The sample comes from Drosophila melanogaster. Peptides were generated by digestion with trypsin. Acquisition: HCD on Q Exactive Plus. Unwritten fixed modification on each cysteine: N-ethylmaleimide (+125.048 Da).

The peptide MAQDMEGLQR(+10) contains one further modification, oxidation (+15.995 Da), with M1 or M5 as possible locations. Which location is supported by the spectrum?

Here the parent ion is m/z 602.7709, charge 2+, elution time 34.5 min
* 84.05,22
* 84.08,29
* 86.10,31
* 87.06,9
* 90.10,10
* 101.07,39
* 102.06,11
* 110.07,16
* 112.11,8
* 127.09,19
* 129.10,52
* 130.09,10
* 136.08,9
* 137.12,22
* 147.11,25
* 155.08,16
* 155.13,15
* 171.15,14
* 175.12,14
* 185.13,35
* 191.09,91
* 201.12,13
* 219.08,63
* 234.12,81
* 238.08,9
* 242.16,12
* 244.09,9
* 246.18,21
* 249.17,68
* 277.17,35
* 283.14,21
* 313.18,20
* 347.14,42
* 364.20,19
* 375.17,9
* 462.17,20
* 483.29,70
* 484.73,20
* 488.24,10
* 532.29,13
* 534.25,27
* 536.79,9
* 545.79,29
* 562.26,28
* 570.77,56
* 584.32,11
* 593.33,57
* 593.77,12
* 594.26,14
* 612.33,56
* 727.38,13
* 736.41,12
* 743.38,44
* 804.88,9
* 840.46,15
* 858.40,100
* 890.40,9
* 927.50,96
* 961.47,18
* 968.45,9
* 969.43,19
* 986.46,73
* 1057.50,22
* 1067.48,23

On the basis of b(2) at 219.08, y(7) at 858.40 and y(8) at 986.46, the site that fits is M1, not M5. The modification resides on M1; written in full, M(ox)AQDMEGLQR(+10).

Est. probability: 99%
Fragment matches: 84.05 is imm E-H2O, 86.10 is imm L/I, 101.07 is imm Q, 102.06 is imm E, 155.08 is b(2)-CH4SO, 185.13 is y(1), 191.09 is a(2), 219.08 is b(2), 244.09 is internal QD, 283.14 is b(3)-CH4SO, 313.18 is y(2), 347.14 is b(3), 462.17 is b(4), 483.29 is y(4), 484.73 is y(8)-H2O^2, 570.77 is parent-CH4SO^2, 593.77 is parent-H2O^2, 594.26 is parent-NH3^2, 612.33 is y(5), 743.38 is y(6), 858.40 is y(7), 968.45 is y(8)-H2O, 969.43 is y(8)-NH3, 986.46 is y(8), 1057.50 is y(9)